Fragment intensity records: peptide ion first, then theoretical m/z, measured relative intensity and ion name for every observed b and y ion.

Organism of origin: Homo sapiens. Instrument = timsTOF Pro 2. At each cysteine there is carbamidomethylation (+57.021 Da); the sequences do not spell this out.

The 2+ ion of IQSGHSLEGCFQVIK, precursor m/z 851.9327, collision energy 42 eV
523.2623 : 0.47 = b5; 610.2944 : 0.85 = b6; 634.3923 : 0.76 = y5;
851.4444 : 1.00 = y7; 852.4210 : 0.85 = b8; 980.4870 : 0.66 = y8;
1093.5710 : 0.48 = y9; 1180.6030 : 0.65 = y10; 1216.5415 : 0.87 = b11

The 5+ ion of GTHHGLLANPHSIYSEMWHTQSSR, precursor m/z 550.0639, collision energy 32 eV
296.1353 : 0.48 = b3; 349.1830 : 0.46 = y3; 358.1777 : 0.46 = y6^2;
394.2141 : 0.52 = b8^2; 433.1942 : 0.30 = b4; 451.2174 : 0.52 = y7^2;
451.2356 : 0.46 = b9^2; 477.2416 : 1.00 = y4; 490.2157 : 0.04 = b5;
578.2892 : 0.80 = y5; 603.2997 : 0.43 = b6; 624.7750 : 0.66 = y10^2;
706.3066 : 0.40 = y11^2; 715.3482 : 0.89 = y6; 716.3839 : 0.29 = b7;
787.4210 : 0.37 = b8; 874.8941 : 0.78 = y14^2; 901.4275 : 0.22 = y7;
901.4639 : 0.24 = b9; 923.4205 : 0.32 = y15^2; 1161.5106 : 0.29 = y9;
1585.7870 : 0.04 = b15

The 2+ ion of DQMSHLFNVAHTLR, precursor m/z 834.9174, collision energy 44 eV
526.3096 : 0.50 = y4; 597.3467 : 0.86 = y5; 599.2242 : 0.99 = b5;
696.4152 : 1.00 = y6; 712.3083 : 0.52 = b6; 810.4581 : 0.81 = y7;
859.3767 : 0.20 = b7; 957.5265 : 0.88 = y8; 1070.6106 : 0.72 = y9;
1207.6694 : 0.27 = y10; 1280.5841 : 0.47 = b11; 1294.7015 : 0.35 = y11

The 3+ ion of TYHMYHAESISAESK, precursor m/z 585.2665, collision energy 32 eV
417.1736 : 0.72 = b6^2; 517.2134 : 0.68 = b8^2; 521.2566 : 0.52 = y5;
560.7295 : 0.65 = b9^2; 611.2910 : 0.64 = y11^2; 634.3406 : 1.00 = y6;
696.2810 : 0.52 = b5; 721.3727 : 0.45 = y7; 745.3406 : 0.65 = y13^2;
833.3399 : 0.47 = b6; 850.4152 : 0.26 = y8; 921.4524 : 0.36 = y9;
1058.5112 : 0.49 = y10

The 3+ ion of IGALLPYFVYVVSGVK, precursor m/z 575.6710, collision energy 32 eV
355.2340 : 0.70 = b4; 390.2347 : 0.58 = y4; 468.3181 : 0.51 = b5;
489.3031 : 1.00 = y5; 565.3708 : 0.34 = b6; 588.3715 : 0.90 = y6;
728.4341 : 0.48 = b7; 751.4349 : 0.77 = y7; 850.5033 : 0.43 = y8;
875.5026 : 0.45 = b8; 997.5717 : 0.17 = y9; 1137.6343 : 0.23 = b10;
1160.6350 : 0.36 = y10

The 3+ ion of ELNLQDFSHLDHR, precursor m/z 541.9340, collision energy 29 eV
312.1779 : 0.39 = y2; 357.1768 : 0.27 = b3; 427.2048 : 0.26 = y3;
513.7412 : 0.49 = y8^2; 540.2889 : 0.41 = y4; 577.7705 : 0.68 = y9^2;
634.3126 : 0.38 = y10^2; 677.3478 : 0.23 = y5; 691.3340 : 1.00 = y11^2;
713.3464 : 0.24 = b6; 747.8760 : 0.61 = y12^2; 764.3798 : 0.32 = y6;
911.4482 : 0.26 = y7; 1026.4752 : 0.28 = y8; 1154.5337 : 0.25 = y9